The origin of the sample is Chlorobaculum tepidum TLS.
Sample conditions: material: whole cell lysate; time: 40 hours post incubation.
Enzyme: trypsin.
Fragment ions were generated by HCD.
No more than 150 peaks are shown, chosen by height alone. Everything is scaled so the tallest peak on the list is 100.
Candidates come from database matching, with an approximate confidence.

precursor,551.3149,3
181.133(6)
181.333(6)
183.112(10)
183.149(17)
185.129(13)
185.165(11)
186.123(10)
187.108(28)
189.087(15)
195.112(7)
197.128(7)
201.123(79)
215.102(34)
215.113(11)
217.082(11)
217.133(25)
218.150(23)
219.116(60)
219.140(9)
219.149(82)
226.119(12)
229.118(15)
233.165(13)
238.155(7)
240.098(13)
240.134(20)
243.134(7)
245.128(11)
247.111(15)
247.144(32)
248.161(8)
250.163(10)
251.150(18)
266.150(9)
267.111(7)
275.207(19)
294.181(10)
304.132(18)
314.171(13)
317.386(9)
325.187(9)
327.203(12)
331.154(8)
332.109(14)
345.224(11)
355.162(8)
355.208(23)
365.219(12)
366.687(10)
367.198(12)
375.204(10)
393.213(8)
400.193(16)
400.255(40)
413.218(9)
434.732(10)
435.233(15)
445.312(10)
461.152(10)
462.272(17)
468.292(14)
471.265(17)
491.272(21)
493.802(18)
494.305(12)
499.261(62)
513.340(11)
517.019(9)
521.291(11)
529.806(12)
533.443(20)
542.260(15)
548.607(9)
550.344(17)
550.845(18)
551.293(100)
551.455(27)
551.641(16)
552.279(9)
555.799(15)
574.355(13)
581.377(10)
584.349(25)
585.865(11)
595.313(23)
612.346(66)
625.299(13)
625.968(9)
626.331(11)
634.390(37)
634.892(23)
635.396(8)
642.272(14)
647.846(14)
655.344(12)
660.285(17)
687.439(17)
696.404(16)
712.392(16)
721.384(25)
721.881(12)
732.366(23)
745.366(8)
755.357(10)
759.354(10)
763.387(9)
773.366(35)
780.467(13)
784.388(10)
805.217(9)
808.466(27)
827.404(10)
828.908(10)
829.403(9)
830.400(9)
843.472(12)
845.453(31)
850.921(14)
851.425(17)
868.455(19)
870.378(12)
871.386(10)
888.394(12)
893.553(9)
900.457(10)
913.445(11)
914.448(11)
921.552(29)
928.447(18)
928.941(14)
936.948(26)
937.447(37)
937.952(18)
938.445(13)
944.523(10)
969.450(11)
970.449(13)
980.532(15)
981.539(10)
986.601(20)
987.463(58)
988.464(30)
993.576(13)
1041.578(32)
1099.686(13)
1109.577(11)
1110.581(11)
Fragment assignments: 367.198 y3, 400.193 b4, 471.265 a5, 499.261 b5, 521.291 b10-NH3^2, 529.806 b10^2, 584.349 a6, 612.346 b6, 780.467 a8, 808.466 b8, 893.553 a9, 921.552 b9, 1041.578 b10-NH3
Leading candidate: RDGAVLPVLHLNGYK
Confidence in the match: 99%
Calculated monoisotopic mass: 1650.9206 Da | Mass error: +1.4 ppm | Matched intensity: 13% | Bond coverage: 7 of 14 | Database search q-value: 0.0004 | Protein match: Probable phosphoketolase (CT1524, Q8KCA0) | Position in protein: 195-209
Looks chimeric with: M[Oxidation]VGVVGSDFGKEHFDLLHAK [z=4] - 218.150 y2, 247.111 b2, 304.132 b3, 355.208 y3, 468.292 y4, 581.377 y5, 696.404 y6, 843.472 y7, 980.532 y8, 1109.577 y9